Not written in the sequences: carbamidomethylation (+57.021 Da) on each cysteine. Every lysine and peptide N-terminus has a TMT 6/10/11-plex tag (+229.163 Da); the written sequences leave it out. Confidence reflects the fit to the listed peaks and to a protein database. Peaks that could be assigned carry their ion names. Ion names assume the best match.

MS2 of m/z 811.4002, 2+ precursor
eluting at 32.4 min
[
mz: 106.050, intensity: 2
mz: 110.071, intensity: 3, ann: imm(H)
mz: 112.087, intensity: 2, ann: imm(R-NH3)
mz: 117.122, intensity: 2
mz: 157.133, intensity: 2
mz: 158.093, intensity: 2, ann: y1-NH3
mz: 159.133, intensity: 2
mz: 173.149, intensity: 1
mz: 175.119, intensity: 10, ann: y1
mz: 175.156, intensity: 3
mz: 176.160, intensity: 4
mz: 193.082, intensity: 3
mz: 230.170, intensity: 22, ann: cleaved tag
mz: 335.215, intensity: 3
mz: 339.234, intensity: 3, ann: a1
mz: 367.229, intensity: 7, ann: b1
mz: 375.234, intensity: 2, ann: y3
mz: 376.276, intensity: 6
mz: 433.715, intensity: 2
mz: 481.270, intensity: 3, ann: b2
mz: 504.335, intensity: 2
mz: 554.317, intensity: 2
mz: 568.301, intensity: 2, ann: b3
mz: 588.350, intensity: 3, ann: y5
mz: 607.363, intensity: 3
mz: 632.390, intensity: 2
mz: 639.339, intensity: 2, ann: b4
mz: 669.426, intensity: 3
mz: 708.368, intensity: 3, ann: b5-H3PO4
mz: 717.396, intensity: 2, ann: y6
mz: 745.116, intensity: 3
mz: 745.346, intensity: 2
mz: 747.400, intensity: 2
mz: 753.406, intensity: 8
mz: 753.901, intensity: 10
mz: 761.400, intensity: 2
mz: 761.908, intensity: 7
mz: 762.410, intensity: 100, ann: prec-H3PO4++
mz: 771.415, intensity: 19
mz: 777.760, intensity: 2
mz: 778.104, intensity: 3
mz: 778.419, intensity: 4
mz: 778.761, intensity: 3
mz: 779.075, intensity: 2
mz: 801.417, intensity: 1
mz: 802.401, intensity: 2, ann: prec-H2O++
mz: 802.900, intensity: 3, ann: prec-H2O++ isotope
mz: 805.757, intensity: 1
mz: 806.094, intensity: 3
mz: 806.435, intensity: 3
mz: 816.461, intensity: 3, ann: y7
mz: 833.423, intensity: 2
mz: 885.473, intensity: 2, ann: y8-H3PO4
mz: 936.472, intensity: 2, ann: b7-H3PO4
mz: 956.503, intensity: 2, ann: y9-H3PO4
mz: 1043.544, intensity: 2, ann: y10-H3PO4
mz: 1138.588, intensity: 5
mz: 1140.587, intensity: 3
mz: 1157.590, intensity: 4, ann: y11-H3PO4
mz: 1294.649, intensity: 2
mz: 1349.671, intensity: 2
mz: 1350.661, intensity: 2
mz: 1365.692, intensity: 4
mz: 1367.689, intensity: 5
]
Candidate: HNSAS[+79.9663]VENVSLR
How sure: 99%
Calculated monoisotopic mass: 1620.7824 Da; Share of listed intensity explained: 57%; Bond coverage: 9 of 11; Source protein: Insulin receptor substrate 2 (Irs2, P81122); Species: Mus musculus

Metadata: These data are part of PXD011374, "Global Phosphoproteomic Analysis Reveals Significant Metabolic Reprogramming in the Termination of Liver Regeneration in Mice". The analysed material came from Mus musculus. The sample: material: liver; extract: phosphopeptides (IMAC enrichment). Digested with trypsin. Fragmentation by HCD; spectra measured on Q Exactive Plus.